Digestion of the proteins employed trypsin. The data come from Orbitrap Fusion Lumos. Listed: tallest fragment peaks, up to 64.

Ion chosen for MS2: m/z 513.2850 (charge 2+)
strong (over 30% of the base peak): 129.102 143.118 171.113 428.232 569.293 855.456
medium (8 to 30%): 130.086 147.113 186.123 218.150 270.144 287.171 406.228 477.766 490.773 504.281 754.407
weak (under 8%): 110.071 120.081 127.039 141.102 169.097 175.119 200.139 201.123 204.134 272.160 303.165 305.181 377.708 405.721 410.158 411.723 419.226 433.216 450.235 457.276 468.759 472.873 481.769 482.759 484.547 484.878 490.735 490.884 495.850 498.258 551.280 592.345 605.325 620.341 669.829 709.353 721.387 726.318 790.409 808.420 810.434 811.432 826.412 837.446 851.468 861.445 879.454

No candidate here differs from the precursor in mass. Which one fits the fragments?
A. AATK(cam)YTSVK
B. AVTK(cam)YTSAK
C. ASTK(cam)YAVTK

Candidate B: AVTK(cam)YTSAK. Matched fragment ions of the b and y series: 3 for A, 17 for B and 3 for C.

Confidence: 0.90
Fragment assignments: 855.456 [y7], 143.118 [a2], 428.232 [y7 2+], 171.113 [b2], 569.293 [y5], 129.102 [y1-H2O], 147.113 [y1], 477.766 [y8 2+], 504.281 [precursor-H2O 2+], 754.407 [y6], 130.086 [y1-NH3], 406.228 [y4], 218.150 [y2], 287.171 [y3-H2O], 305.181 [y3], 620.341 [b5], 377.708 [y6 2+], 879.454 [b8], 272.160 [b3], 837.446 [y7-H2O], 790.409 [b7-H2O], 551.280 [y5-H2O], 419.226 [y7-H2O 2+], 808.420 [b7], 721.387 [b6], 861.445 [b8-H2O], 201.123 [y2-NH3], 468.759 [y8-H2O 2+], 457.276 [b4], 200.139 [y2-H2O], 592.345 [a5], 450.235 [int(TK(cam)Y)]